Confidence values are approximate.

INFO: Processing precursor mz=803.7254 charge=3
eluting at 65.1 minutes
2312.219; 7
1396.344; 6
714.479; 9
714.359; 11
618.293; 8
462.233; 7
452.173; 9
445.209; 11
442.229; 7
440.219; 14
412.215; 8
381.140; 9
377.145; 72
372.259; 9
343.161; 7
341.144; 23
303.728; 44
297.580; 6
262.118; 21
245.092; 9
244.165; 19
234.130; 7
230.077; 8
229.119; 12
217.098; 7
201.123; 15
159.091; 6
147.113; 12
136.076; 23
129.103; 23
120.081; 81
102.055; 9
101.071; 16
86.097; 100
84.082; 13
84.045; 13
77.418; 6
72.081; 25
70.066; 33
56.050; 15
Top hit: FNDIQPGDAVEAYIM(+15.99)EEVKPK, fairly confident
Modifications: oxidation on M15; Calculated monoisotopic mass: 2408.1570 Da; Explained intensity: 74%; Backbone bonds with an ion: 6 of 20; From protein: Translation initiation factor IF-2 (infB, A0ABM9MM95); Residues: 801-821; Stretches of unproven order: F1-N2, I4-Q5, P6-V18
Annotated peaks:
* 147.113 = y_1
* 244.165 = y_2
* 372.259 = y_3
* 262.118 = b_2
* 377.145 = b_3
* 618.293 = b_5
* 129.103 = y_1-H2O
* 245.092 = b_2-NH3
* 201.123 = int. DI-CO
* 229.119 = int. DI
* 230.077 = int. ND
* 341.144 = int. PGDA
* 343.161 = int. NDI
* 70.066 = P immonium
* 72.081 = V immonium
* 84.045 = E-H2O immonium
* 84.082 = K-NH3 immonium
* 86.097 = L/I immonium
* 101.071 = Q immonium
* 102.055 = E immonium
* 120.081 = F immonium
* 136.076 = Y immonium

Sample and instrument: In terms of species, the sample is from Fructobacillus tropaeoli. Experimental condition: strain: CRL 2034; material: cell-free extract; medium: MRSf; time: 24 h growth; extract: size-exclusion chromatography selenium peak fraction, trypsin digest. The digestion used trypsin. Tandem mass spectra were obtained on Q Exactive HF by means of HCD fragmentation.